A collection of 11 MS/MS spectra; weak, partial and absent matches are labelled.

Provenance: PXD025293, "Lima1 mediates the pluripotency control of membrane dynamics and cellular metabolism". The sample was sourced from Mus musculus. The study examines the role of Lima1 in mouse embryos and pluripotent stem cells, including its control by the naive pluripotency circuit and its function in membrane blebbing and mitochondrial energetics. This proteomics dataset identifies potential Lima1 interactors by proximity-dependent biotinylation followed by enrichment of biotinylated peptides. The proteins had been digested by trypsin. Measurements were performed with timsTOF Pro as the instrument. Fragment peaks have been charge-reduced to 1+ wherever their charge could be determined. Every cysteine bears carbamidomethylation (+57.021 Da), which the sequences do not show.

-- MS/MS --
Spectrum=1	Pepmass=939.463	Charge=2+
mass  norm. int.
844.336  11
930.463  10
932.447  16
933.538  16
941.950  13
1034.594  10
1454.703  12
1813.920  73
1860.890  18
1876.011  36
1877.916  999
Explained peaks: 933.538 -> y8, 1034.594 -> y9 +T, 844.336 -> b7, 930.463 -> p-H2O(2+), 1877.916 -> p
Call: YGM(+15.99)NPHQTPAQLYTLK
ID confidence: 0.60
Alternatives: anything else (0.40)

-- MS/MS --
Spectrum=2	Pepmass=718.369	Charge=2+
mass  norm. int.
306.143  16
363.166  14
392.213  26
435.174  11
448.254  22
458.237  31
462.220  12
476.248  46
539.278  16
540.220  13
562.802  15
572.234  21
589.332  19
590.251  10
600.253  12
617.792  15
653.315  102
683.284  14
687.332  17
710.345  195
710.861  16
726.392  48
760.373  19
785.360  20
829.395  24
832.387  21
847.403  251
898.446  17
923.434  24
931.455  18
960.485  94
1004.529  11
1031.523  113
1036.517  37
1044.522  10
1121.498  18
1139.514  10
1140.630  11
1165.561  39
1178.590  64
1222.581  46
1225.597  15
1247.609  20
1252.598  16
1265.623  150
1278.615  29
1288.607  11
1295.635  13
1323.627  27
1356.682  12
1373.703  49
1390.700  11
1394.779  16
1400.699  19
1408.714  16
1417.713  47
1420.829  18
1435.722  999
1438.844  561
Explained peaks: 392.213 -> y4, 539.278 -> y5 +F, 710.345 -> y7 +GN, 847.403 -> y8 +H, 960.485 -> y9 +I, 1031.523 -> y10 +A, 1178.590 -> y11 +F, 1265.623 -> y12 +S, 476.248 -> b5, 589.332 -> b6 +I, 726.392 -> b7 +H, 1044.522 -> b10 +GNF, 829.395 -> y8-H2O, 1247.609 -> y12-H2O, 458.237 -> b5-H2O, 448.254 -> a5, 1435.722 -> p, 306.143 -> internal SFA
Call: GISFAIHGNFSGTK
ID confidence: 0.99
Cleavages seen: 8 of 13
Protein match: Splicing factor 3B subunit 3 (Sf3b3, Q921M3)

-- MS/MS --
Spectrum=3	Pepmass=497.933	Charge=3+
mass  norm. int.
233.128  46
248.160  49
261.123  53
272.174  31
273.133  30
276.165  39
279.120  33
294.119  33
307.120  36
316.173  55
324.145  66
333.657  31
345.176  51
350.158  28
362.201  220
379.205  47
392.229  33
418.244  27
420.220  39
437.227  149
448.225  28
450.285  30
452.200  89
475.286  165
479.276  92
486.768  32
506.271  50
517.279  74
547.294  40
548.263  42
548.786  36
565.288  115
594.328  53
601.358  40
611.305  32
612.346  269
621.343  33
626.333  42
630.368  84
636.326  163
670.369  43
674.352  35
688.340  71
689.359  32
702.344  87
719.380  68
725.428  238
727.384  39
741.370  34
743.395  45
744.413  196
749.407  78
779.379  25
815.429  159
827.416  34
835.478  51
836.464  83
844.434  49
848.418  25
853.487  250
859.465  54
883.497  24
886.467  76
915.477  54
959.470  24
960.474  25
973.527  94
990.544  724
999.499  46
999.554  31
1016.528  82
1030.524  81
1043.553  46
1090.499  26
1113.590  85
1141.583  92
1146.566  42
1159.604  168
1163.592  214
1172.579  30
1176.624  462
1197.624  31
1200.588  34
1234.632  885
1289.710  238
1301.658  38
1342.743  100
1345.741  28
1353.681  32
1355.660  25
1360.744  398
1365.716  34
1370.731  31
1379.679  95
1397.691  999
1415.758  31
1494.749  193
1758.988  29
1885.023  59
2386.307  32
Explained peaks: 248.160 -> y2 +TK, 362.201 -> y3 +N, 475.286 -> y4 +I, 612.346 -> y5 +H, 725.428 -> y6 +L, 853.487 -> y7 +Q, 990.544 -> y8 +H, 1176.624 -> y9 +W, 1289.710 -> y10 +L, 1360.744 -> y11 +A, 345.176 -> y3-NH3, 594.328 -> y5-H2O, 835.478 -> y7-H2O, 836.464 -> y7-NH3, 418.244 -> y7-H2O(2+), 973.527 -> y8-NH3, 486.768 -> y8-H2O(2+), 1159.604 -> y9-NH3, 1342.743 -> y11-H2O, 999.499 -> b8-H2O, 379.205 -> internal HQL, 437.227 -> internal LWH, 452.200 -> internal WHQ, 565.288 -> internal LWHQ
Call: MALWHQLHINTK
ID confidence: 0.99
Cleavages seen: 10 of 11
Protein match: Microtubule-actin cross-linking factor 1, isoforms 1/2/3/4 (Macf1, Q9QXZ0)

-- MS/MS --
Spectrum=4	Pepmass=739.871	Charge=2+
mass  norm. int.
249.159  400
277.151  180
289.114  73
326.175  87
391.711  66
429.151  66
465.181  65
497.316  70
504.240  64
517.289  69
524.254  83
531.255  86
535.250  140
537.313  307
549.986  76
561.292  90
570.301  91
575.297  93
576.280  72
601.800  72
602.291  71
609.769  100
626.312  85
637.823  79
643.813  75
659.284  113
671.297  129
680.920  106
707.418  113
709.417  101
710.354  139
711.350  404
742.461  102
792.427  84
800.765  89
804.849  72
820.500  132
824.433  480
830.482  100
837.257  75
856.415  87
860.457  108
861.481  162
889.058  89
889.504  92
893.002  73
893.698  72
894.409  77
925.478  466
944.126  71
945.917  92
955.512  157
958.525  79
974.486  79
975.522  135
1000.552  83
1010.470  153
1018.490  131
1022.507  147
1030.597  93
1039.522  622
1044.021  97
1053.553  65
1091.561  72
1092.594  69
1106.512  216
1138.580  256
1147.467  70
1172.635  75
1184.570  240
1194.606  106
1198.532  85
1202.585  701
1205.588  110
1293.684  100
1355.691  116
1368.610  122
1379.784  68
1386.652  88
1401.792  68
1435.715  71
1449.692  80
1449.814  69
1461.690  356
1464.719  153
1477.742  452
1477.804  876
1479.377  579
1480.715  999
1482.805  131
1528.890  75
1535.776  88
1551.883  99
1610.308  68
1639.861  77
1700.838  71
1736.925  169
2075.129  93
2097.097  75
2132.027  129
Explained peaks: 711.350 -> y5, 824.433 -> y6 +L, 925.478 -> y7 +T, 1039.522 -> y8 +N, 1202.585 -> y9 +Y, 601.800 -> y9(2+), 277.151 -> b2 +YI, 861.481 -> y7-CH4SO, 975.522 -> y8-CH4SO, 1022.507 -> y8-NH3, 1138.580 -> y9-CH4SO, 1184.570 -> y9-H2O, 249.159 -> a2
Call: YIYNTLM(+15.99)EFIR
ID confidence: 0.99
Cleavages seen: 5 of 10
Protein match: Threonine--tRNA ligase 1, cytoplasmic (Tars1, Q9D0R2)

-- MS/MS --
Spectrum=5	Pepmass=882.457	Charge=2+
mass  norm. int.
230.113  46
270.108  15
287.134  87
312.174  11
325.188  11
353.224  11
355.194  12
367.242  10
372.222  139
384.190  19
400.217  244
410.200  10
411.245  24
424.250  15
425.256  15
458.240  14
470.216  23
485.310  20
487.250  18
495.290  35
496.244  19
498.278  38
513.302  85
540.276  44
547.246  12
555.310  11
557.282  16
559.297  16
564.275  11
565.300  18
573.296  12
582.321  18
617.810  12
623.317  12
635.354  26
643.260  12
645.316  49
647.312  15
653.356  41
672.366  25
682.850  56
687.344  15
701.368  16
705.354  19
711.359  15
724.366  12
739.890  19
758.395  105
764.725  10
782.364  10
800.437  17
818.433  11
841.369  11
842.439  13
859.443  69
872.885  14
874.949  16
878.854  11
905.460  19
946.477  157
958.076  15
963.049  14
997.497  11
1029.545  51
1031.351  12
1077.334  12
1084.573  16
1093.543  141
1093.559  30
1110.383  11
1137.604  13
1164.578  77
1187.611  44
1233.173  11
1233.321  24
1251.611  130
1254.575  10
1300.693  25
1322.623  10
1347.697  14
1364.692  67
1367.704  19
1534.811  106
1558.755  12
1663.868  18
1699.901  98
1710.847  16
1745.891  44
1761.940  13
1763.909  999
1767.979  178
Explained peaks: 312.174 -> y2 +HR, 411.245 -> y3 +V, 498.278 -> y4 +S, 645.316 -> y5 +M(+15.99), 758.395 -> y6 +I, 859.443 -> y7 +T, 946.477 -> y8 +S, 1093.543 -> y9 +F, 1164.578 -> y10 +A, 1251.611 -> y11 +S, 1364.692 -> y12 +I, 682.850 -> y12(2+), 1534.811 -> y14 +GI, 230.113 -> b2 +TQ, 287.134 -> b3 +G, 400.217 -> b4 +I, 513.302 -> b5 +I, 818.433 -> b8 +SAF, 905.460 -> b9 +S, 1029.545 -> y9-CH4SO, 1187.611 -> y11-CH4SO, 1300.693 -> y12-CH4SO, 270.108 -> b3-NH3, 495.290 -> b5-H2O, 582.321 -> b6-H2O, 653.356 -> b7-H2O, 372.222 -> a4, 485.310 -> a5, 1763.909 -> p
Call: TQGIISAFSTIM(+15.99)SVHR
ID confidence: 0.99
Cleavages seen: 13 of 15
Protein match: ATP synthase peripheral stalk subunit OSCP, mitochondrial (Atp5po, Q9DB20)

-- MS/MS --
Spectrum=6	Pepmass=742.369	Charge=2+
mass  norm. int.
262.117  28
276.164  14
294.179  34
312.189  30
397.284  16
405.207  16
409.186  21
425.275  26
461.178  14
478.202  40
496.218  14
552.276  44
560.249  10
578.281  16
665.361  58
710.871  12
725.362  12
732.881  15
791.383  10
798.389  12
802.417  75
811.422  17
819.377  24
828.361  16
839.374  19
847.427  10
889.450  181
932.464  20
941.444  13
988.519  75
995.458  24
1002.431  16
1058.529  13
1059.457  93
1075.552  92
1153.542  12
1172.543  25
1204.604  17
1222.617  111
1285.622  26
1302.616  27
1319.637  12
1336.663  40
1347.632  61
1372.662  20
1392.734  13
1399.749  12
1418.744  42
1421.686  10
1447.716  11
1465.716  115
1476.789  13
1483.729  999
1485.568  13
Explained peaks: 276.164 -> y2 +TR, 405.207 -> y3 +E, 552.276 -> y4 +F, 665.361 -> y5 +I, 802.417 -> y6 +H, 889.450 -> y7 +S, 988.519 -> y8 +V, 1075.552 -> y9 +S, 1222.617 -> y10 +F, 1336.663 -> y11 +N, 262.117 -> b2 +FN, 409.186 -> b3 +F, 496.218 -> b4 +S, 819.377 -> b7 +VSH, 932.464 -> b8 +I, 1058.529 -> y9-NH3, 1204.604 -> y10-H2O, 1319.637 -> y11-NH3, 478.202 -> b4-H2O, 791.383 -> a7, 1483.729 -> p
Call: FNFSVSHIFETR
ID confidence: 0.99
Cleavages seen: 10 of 11
Protein match: Proteasome activator complex subunit 4 (Psme4, Q5SSW2)

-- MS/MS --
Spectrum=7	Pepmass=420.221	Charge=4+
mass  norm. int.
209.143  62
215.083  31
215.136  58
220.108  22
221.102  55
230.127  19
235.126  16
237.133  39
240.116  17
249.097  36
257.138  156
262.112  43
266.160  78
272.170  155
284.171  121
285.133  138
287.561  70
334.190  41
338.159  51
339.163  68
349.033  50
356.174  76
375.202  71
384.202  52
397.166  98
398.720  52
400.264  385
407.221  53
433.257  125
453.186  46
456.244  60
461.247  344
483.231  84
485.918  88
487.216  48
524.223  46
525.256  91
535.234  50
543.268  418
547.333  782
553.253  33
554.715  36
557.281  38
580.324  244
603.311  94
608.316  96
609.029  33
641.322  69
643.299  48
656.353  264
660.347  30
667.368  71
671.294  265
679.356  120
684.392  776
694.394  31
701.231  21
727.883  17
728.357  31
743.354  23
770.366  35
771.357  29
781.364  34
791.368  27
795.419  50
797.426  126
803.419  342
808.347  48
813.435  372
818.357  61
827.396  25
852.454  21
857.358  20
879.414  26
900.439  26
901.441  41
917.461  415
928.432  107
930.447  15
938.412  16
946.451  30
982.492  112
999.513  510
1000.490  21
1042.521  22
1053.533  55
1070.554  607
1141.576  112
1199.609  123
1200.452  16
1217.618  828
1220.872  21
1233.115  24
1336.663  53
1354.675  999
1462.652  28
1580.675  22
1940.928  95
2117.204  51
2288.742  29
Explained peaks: 272.170 -> y2 +PR, 400.264 -> y3 +K, 547.333 -> y4 +F, 684.392 -> y5 +H, 813.435 -> y6 +E, 407.221 -> y6(2+), 999.513 -> y7 +W, 1070.554 -> y8 +A, 1217.618 -> y9 +F, 1354.675 -> y10 +H, 461.247 -> b4, 608.316 -> b5 +F, 679.356 -> b6 +A, 667.368 -> y5-NH3, 334.190 -> y5-NH3(2+), 795.419 -> y6-H2O, 982.492 -> y7-NH3, 1199.609 -> y9-H2O, 1336.663 -> y10-H2O, 433.257 -> a4, 580.324 -> a5, 237.133 -> internal VH, 257.138 -> internal HF-CO, 285.133 -> internal HF, 384.202 -> internal VHF, 453.186 -> internal WEH, 524.223 -> internal AWEH
Call: (-18.01)-ELVHFAWEHFKPR
ID confidence: 0.70
Alternatives: anything else (0.30)

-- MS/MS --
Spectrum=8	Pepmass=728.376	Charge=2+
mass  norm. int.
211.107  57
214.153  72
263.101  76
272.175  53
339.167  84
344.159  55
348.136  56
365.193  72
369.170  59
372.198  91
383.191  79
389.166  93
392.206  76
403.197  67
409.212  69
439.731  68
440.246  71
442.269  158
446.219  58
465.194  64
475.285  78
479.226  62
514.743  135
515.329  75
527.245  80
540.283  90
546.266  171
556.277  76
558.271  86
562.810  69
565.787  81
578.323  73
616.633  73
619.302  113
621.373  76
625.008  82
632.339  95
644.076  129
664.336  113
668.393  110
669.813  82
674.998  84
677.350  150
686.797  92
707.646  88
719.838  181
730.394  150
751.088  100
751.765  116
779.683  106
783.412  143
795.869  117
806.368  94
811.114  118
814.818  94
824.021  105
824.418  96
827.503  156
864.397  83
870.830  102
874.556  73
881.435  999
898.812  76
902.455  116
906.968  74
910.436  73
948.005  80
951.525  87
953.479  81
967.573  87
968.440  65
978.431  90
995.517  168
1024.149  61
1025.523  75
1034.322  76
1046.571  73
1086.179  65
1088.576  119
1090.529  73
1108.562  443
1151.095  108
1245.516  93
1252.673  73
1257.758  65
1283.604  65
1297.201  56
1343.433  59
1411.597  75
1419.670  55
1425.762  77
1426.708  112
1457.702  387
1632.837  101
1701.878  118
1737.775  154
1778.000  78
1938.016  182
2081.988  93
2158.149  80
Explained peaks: 475.285 -> y4, 677.350 -> y6 +SD, 824.418 -> y7 +F, 881.435 -> y8 +G, 1108.562 -> y10 +NL, 632.339 -> b6, 546.266 -> y10-NH3(2+)
Call: FSINLGFSDLTNK
ID confidence: 0.85
Alternatives: anything else (0.15)
Cleavages seen: 5 of 12

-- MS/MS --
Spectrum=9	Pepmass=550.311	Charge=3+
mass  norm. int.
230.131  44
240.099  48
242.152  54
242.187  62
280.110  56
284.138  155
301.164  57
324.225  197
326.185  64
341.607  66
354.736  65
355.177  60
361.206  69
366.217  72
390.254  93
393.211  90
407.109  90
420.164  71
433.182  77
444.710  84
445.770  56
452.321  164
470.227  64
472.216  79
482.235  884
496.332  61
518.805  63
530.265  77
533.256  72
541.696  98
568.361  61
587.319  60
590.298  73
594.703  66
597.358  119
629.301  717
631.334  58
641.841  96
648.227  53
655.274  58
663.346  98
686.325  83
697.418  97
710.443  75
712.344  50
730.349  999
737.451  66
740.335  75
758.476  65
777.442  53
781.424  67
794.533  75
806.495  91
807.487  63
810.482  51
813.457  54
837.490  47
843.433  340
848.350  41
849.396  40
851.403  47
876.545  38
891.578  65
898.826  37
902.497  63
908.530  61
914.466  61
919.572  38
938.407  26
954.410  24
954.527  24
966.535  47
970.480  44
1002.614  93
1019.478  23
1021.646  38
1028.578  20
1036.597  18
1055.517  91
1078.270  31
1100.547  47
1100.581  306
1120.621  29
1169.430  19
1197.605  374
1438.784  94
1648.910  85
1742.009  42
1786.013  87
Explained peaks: 482.235 -> y4, 629.301 -> y5 +F, 730.349 -> y6 +T, 843.433 -> y7 +L, 914.466 -> y8 +A, 1100.547 -> y9 +W, 1197.605 -> y10 +P, 663.346 -> y11(2+) +K, 1438.784 -> y12 +L, 324.225 -> b3 +PLL, 452.321 -> b4 +K, 806.495 -> b7 +PWA, 919.572 -> b8 +L, 712.344 -> y6-H2O, 590.298 -> y10-H2O(2+), 1002.614 -> b9-H2O, 891.578 -> a8, 1648.910 -> p, 242.187 -> internal LK, 284.138 -> internal PW, 355.177 -> internal PWA
Call: PLLKPWALTFSYGR
ID confidence: 0.99
Cleavages seen: 9 of 13

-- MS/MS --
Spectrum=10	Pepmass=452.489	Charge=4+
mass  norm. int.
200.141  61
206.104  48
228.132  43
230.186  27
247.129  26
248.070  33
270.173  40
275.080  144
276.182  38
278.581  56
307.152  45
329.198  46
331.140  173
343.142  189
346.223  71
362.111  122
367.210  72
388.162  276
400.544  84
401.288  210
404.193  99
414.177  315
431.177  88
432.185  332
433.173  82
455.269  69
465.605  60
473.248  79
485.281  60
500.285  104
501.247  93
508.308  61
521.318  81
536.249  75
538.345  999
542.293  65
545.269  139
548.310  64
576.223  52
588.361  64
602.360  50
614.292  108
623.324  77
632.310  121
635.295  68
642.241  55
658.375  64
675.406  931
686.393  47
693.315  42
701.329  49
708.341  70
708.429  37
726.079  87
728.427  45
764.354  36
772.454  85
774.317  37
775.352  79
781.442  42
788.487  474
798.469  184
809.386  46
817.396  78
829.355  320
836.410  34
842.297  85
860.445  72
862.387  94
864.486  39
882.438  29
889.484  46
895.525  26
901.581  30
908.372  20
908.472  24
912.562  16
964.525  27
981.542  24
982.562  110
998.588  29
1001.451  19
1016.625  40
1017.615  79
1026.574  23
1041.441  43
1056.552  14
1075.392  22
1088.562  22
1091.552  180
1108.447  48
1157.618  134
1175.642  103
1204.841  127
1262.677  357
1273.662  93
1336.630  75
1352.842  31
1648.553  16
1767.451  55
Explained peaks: 401.288 -> y3 +LLR, 538.345 -> y4 +H, 675.406 -> y5 +H, 788.487 -> y6 +L, 901.581 -> y7 +L, 508.308 -> y8(2+) +N, 1175.642 -> y9 +C, 1262.677 -> y10 +S, 432.185 -> b4, 545.269 -> b5 +L, 632.310 -> b6 +S, 635.295 -> b11(2+), 521.318 -> y4-NH3, 658.375 -> y5-NH3, 998.588 -> y8-NH3, 623.324 -> y10-NH3(2+), 331.140 -> b3-H2O, 414.177 -> b4-H2O, 614.292 -> b6-H2O, 774.317 -> b7-H2O, 1001.451 -> b9-H2O, 404.193 -> a4, 200.141 -> internal NL-CO, 228.132 -> internal NL, 248.070 -> internal SC, 275.080 -> internal CN, 362.111 -> internal SCN, 388.162 -> internal CNL, 501.247 -> internal CNLL
Call: QGYT(-18.01)LSCNLLHHLLR
ID confidence: 0.75
Alternatives: QGYTLS(-18.01)CNLLHHLLR (0.05); anything else (0.20)
Protein match: Proteasome activator complex subunit 4 (Psme4, Q5SSW2)

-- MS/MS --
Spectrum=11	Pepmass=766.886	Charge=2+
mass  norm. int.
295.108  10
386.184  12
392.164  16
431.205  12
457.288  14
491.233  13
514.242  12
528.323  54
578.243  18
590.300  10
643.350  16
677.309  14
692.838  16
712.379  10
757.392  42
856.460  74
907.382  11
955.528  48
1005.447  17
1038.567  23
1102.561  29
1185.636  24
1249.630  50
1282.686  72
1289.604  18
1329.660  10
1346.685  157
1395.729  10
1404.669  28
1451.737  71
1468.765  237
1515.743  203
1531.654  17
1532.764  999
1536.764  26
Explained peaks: 457.288 -> y4, 528.323 -> y5 +A, 643.350 -> y6 +D, 757.392 -> y7 +N, 856.460 -> y8 +V, 955.528 -> y9 +V, 1102.561 -> y10 +M(+15.99), 1249.630 -> y11 +F, 1346.685 -> y12 +P, 431.205 -> b3 +WPF, 578.243 -> b4 +M(+15.99), 677.309 -> b5 +V, 1005.447 -> b8 +VND, 1289.604 -> b11 +AGR, 1038.567 -> y10-CH4SO, 1185.636 -> y11-CH4SO, 1282.686 -> y12-CH4SO, 1329.660 -> y12-NH3, 514.242 -> b4-CH4SO, 712.379 -> b6-CH4SO, 1532.764 -> p, 392.164 -> internal PFM(+15.99), 491.233 -> internal PFM(+15.99)V, 590.300 -> internal PFM(+15.99)VV
Call: WPFM(+15.99)VVNDAGRPK
ID confidence: 0.99
Cleavages seen: 10 of 12
Protein match: Heat shock cognate 71 kDa protein (Hspa8, P63017)